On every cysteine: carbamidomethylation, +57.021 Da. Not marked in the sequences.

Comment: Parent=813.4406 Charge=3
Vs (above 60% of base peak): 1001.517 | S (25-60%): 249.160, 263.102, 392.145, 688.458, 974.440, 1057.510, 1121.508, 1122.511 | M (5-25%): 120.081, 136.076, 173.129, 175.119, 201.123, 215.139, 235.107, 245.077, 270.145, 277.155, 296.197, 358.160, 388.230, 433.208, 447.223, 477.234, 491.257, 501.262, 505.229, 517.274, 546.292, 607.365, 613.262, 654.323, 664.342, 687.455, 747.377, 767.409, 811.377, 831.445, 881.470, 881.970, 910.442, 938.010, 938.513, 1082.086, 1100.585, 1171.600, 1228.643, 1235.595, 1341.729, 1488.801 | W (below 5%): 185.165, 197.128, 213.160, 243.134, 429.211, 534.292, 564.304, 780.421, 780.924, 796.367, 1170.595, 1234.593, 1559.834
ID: IYSTVITTAFLQVPHLYTTNR
Confidence in the match: confident, 99%
Elemental formula: C113H176N28O32 | Intensity explained: 40% | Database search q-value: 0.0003 | Protein match: KH domain-containing protein YLL032C (YLL032C, Q07834) | Position in protein: 6-26 | Order not shown by the fragments: I1-Y2, S3-V5, P14-H15, T18-N20
Peak annotations: imm F = 120.081, imm Y = 136.076, y1 = 175.119, a2 = 249.160, b2 = 277.155, b4-18 = 447.223, y4 = 491.257, y8^2+ = 501.262, b5-18 = 546.292, b5 = 564.304, y5 = 654.323, y6 = 767.409, y13^2+ = 780.421, y13^2+ isotope = 780.924, y15^2+ = 881.470, y15^2+ isotope = 881.970, y16^2+ = 938.010, y16^2+ isotope = 938.513, y8 = 1001.517, y9 = 1100.585, y10 = 1228.643, y11 = 1341.729, y12 = 1488.801, y13 = 1559.834

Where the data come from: Origin (species): Saccharomyces cerevisiae. Purified proteins crosslinked with BS3 (or EDC/NHS), resolved by SDS-PAGE, bands reduced, alkylated, digested with GluC plus trypsin or trypsin only; EASY-Spray 50 cm C18 nanoLC, Orbitrap Fusion Lumos, high/high MS and MS2 in Orbitrap. Sample conditions: material: recombinant full-length Sgo1 with condensin holo-complex; treatment: BS3 crosslinking; extract: gel band, GluC then trypsin digest. Proteins were digested with trypsin. The mass spectrometer was Orbitrap Fusion Lumos.